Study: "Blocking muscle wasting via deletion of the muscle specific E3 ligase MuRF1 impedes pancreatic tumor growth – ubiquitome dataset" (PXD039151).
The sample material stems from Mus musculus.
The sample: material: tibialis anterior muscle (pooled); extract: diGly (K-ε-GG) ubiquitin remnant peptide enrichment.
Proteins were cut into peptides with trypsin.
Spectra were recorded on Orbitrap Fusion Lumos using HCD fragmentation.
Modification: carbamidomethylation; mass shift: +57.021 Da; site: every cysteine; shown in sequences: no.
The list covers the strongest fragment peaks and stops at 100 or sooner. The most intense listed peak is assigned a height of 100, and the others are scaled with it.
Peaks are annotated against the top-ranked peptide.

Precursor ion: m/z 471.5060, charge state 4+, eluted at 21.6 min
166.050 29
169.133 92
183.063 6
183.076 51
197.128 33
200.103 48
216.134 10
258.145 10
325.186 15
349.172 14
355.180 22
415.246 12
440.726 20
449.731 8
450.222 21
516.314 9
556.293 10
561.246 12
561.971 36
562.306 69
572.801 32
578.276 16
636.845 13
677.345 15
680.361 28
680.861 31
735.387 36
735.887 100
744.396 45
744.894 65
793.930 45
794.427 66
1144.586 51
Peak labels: y(3) +SDK at 349.172, y(4) +T at 450.222, y(5) +Q at 578.276, y(6) +V at 677.345, y(9) +PQK(gg) at 1144.586, y(9)^2 at 572.801, y(10)^2 +K at 636.845, y(11)^2 +S at 680.361, y(12)^2 +Q at 744.396, y(13)^2 +V at 793.930, y(14)^3 +P at 561.971, b(2) +AQ at 200.103, y(5)-NH3 at 561.246, y(12)-H2O^2 at 735.387, y(12)-NH3^2 at 735.887, b(2)-NH3 at 183.076, int PV-CO at 169.133, int PV at 197.128, int SK at 216.134, int QPV at 325.186, y(14)^3 M+1 at 562.306, y(11)^2 M+1 at 680.861, y(12)^2 M+1 at 744.894, y(13)^2 M+1 at 794.427
Peptide call: AQPVQSKPQK(gg)VQTSDK (95%)
Formula: C79H135N25O28
Theoretical neutral mass: 1881.9908 Da
Share of listed intensity explained: 88%
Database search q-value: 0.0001
Taxon: Mus musculus
Measured neutral mass: 1881.995 Da